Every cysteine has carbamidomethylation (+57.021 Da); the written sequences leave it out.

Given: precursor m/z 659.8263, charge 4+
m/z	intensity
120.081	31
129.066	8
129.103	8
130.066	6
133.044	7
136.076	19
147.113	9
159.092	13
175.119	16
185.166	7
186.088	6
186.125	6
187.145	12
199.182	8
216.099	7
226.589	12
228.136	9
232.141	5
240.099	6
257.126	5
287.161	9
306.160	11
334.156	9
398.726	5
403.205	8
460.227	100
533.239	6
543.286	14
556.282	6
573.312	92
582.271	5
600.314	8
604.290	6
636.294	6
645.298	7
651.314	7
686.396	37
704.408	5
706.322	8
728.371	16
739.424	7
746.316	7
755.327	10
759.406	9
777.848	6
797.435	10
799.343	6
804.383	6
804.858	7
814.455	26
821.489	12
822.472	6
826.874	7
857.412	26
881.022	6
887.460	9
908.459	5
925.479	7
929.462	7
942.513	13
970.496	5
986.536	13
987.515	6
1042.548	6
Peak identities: y4 460.23 | y5 573.31 | y6 686.40 | y7 814.46 | b8 857.41 | b7 728.37 | y1 175.12 | b5 543.29 | y8 942.51 | y7-NH3 797.44 | y5^2 287.16 | internal IN 228.14 | b6 600.31 | y3 403.21 | Imm-C(cam) 133.04 | y8-NH3 925.48 | internal GQ 186.09 | y5-NH3 556.28 | b9 970.50 | internal QQ 257.13
Peptide: GRDTLGQEINVTCEVQQLLGNNR and a sodium ion in place of a proton (+21.982 Da), position not fixed by the fragments, probable
Protein: ATP synthase subunit beta, chloroplastic (atpB, P19366)
Protein positions: 51-73

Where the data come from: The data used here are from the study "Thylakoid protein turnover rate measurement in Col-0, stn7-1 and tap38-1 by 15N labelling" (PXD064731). The analysed material came from Arabidopsis thaliana. Sample conditions: strain: Col-0; genotype: wild type; treatment: 15N metabolic labelling. For digestion, trypsin was used. The instrument was Orbitrap Exploris 240, and the fragmentation method was HCD.